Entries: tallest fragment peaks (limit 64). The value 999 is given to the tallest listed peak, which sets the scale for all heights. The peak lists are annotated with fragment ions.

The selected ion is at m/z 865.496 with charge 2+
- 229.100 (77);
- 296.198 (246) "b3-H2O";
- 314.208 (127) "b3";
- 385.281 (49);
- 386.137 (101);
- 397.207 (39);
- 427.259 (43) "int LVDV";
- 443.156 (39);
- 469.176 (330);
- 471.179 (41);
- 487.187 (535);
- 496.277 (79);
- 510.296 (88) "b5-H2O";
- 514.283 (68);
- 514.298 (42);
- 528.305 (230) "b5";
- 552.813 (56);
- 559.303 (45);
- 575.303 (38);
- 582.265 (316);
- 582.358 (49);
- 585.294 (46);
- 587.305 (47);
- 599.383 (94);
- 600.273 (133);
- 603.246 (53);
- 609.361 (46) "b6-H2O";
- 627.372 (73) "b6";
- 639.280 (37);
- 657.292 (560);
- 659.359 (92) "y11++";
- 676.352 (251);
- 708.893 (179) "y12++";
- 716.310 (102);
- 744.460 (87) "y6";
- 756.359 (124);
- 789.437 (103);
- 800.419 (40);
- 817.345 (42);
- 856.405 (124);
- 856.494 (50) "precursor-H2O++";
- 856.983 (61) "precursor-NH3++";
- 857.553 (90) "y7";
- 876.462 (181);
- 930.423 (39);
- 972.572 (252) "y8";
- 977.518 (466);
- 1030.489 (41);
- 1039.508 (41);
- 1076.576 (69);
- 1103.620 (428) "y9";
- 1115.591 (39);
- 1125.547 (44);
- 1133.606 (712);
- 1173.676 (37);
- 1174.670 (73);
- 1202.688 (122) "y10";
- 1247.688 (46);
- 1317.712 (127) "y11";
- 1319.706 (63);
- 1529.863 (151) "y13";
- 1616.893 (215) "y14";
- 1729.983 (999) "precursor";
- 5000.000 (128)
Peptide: LSLVDVMDLNELLKK (0.99)
Molecular formula: C77H136N18O24S
Monoisotopic mass: 1728.9696 Da
Bond coverage: 9 of 14
Measured neutral mass: 1728.977 Da
Order not fixed by the main ion series: N10-K15

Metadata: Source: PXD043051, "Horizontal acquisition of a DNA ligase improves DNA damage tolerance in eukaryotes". Source species: Adineta vaga. Conditions of this sample: material: whole animal soluble protein extract. The enzyme used for digestion was trypsin. The data come from timsTOF Pro.